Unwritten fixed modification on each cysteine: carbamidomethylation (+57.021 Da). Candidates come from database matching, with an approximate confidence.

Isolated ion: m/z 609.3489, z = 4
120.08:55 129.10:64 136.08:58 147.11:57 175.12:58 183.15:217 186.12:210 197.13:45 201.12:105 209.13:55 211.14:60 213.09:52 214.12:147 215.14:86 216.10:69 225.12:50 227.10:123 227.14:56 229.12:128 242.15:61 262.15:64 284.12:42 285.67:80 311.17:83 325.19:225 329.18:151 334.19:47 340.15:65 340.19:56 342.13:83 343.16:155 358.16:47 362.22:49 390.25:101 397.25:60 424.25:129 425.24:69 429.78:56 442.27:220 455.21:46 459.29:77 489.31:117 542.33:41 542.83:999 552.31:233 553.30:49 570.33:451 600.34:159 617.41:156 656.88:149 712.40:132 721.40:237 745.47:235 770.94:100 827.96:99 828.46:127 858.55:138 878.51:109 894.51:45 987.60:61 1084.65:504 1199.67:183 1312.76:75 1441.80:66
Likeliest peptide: QSLLQPLNVEIDPEIQKVKSR, confident, 99%
From protein: Keratin, type II cytoskeletal 1 (KRT1, P04264) | Position in protein: 159-179 | Organism: Homo sapiens | Observed mass: 2433.366 Da
Peaks accounted for: 542.83 is y9++ | 1084.65 is y9 | 570.33 is b5 | 721.40 is y12++ | 745.47 is y6 | 552.31 is y14+++ | 325.19 is PLN internal | 442.27 is b4 | 183.15 is PL-CO internal | 186.12 is NV-CO internal | 1199.67 is y10 | 600.34 is y10++ | 617.41 is y5 | 343.16 is NVE internal | 329.18 is b3 | 656.88 is y11++ | 214.12 is NV internal | 858.55 is y7 | 712.40 is y12-H2O++ | 424.25 is b4-H2O | 229.12 is VE internal | 828.46 is y14++ iso1 | 227.10 is PE internal | 489.31 is y4 | 201.12 is SL internal | 390.25 is y3 | 770.94 is y13++ | 827.96 is y14++ | 342.13 is DPE internal | 311.17 is b3-H2O | 1312.76 is y11 | 425.24 is b4-NH3 | 216.10 is b2 | 1441.80 is y12 | 340.15 is EID-H2O internal | 262.15 is y2 | 242.15 is LQ internal | 987.60 is y8 | 211.14 is PL internal | 175.12 is y1 | 340.19 is PEI internal | 429.78 is y7++ | 213.09 is DP internal | 553.30 is b5-NH3 | 362.22 is y9+++ | 358.16 is EID internal | 455.21 is EIDP internal | 894.51 is b8 | 542.33 is a5

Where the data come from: Organism(s): Homo sapiens. Sample details: clinical group: histologically normal; time: adult; material: natural killer cells; extract: SDS-PAGE gel protein fractionation; method: gel fractionation, LTQ Orbitrap Elite; fraction: 07. Acquired with HCD fragmentation.